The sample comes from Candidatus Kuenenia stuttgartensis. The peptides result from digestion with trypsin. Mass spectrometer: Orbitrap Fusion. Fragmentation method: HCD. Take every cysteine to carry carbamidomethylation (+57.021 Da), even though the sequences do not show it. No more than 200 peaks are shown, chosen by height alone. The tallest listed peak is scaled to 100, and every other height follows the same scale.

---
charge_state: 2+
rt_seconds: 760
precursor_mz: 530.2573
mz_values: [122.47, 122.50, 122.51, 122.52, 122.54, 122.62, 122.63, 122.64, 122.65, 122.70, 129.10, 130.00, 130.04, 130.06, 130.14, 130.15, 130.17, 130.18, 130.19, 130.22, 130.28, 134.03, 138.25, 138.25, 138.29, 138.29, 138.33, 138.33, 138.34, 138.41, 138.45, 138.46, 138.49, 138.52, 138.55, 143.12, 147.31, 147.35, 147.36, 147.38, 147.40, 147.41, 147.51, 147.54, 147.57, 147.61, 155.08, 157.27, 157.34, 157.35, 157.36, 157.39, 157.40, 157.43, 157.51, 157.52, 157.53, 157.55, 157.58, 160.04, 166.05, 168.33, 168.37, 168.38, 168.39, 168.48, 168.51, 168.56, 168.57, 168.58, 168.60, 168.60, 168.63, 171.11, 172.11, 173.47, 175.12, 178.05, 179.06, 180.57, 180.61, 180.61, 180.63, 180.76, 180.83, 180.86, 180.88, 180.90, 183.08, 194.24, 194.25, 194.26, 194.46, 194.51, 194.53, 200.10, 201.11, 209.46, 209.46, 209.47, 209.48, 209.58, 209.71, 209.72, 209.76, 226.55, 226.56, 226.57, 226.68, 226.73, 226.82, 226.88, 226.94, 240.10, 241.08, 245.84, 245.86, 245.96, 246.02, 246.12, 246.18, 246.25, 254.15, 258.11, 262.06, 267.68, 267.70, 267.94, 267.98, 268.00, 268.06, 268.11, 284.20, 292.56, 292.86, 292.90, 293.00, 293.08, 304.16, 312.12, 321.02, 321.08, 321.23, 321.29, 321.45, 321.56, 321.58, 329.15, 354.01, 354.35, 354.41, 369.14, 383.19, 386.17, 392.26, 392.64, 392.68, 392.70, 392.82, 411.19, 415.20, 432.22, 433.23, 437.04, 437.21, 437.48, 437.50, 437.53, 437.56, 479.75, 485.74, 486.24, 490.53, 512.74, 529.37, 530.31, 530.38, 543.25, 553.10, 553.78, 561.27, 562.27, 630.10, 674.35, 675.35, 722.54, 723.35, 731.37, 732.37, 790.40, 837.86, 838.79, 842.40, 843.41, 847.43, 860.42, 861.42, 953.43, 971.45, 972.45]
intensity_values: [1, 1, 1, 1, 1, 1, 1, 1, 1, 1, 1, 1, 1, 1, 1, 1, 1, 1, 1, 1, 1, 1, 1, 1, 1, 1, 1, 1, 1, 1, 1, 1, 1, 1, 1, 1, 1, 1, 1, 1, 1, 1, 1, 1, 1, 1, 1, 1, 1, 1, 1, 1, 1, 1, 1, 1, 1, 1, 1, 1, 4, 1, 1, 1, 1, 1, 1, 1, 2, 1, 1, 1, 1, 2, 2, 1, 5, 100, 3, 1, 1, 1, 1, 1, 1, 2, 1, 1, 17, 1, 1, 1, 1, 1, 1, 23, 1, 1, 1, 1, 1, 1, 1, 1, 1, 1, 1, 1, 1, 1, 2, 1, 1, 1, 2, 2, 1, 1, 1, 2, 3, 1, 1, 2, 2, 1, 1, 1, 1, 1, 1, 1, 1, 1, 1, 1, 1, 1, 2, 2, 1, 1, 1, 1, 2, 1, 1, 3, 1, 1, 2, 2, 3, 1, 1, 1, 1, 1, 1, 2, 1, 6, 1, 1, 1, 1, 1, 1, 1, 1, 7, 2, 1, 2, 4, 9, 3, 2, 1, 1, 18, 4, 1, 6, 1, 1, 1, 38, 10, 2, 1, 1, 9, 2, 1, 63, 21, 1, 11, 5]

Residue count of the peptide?
It contains 9 residues.

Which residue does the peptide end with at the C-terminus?
That is arginine (R).

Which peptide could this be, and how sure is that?
AQEGIEQER [99%]

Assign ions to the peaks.
175.12 is y1, 304.16 is y2, 432.22 is y3, 561.27 is y4, 674.35 is y5, 731.37 is y6, 860.42 is y7, 200.10 is b2, 329.15 is b3, 386.17 is b4, 415.20 is y3-NH3, 543.25 is y4-H2O, 842.40 is y7-H2O, 971.45 is y8-NH3, 485.74 is y8-H2O²⁺, 183.08 is b2-NH3, 312.12 is b3-NH3, 369.14 is b4-NH3, 172.11 is a2, 143.12 is internal-GI-CO, 171.11 is internal-GI, 240.10 is internal-QE-H2O, 258.11 is internal-QE, 201.11 is b2+i, 433.23 is y3+i, 486.24 is y8-H2O²⁺+i, 562.27 is y4+i, 675.35 is y5+i, 732.37 is y6+i, 843.41 is y7-H2O+i, 861.42 is y7+i, 972.45 is y8-NH3+i